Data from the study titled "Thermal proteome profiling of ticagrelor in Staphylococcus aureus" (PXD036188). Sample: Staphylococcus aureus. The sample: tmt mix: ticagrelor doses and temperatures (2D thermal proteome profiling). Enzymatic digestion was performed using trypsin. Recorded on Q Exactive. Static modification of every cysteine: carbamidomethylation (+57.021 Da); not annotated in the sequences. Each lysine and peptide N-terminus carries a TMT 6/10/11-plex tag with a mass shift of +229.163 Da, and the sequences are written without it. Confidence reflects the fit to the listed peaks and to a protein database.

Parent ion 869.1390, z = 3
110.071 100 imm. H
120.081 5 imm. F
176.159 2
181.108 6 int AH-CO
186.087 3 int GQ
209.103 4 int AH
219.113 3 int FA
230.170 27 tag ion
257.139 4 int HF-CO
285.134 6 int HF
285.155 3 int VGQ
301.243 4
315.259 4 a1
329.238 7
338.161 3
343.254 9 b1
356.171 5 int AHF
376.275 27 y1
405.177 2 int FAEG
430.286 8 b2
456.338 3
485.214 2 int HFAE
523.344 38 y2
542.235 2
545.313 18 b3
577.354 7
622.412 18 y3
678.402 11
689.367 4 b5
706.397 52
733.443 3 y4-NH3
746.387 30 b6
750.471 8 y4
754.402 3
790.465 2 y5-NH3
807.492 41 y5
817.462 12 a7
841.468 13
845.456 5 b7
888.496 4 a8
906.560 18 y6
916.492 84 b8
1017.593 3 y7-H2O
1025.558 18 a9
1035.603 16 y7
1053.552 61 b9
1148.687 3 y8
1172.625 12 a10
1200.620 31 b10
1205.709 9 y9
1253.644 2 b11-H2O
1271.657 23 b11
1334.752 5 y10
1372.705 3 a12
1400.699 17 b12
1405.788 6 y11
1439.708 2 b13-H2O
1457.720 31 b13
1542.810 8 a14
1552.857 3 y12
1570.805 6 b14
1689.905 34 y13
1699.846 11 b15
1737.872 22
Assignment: LSDGSGVAHFAEGIEVGQVFK
Confidence in the match: 0.99
Other possibilities: none in contention
Formula: C112[13C]8H187N27[15N]2O35
Mass error: -0.1 ppm
Intensity explained: 86%
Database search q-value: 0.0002
Source protein: Proline--tRNA ligase (proS, Q99UK9)
Observed mass: 2604.395 Da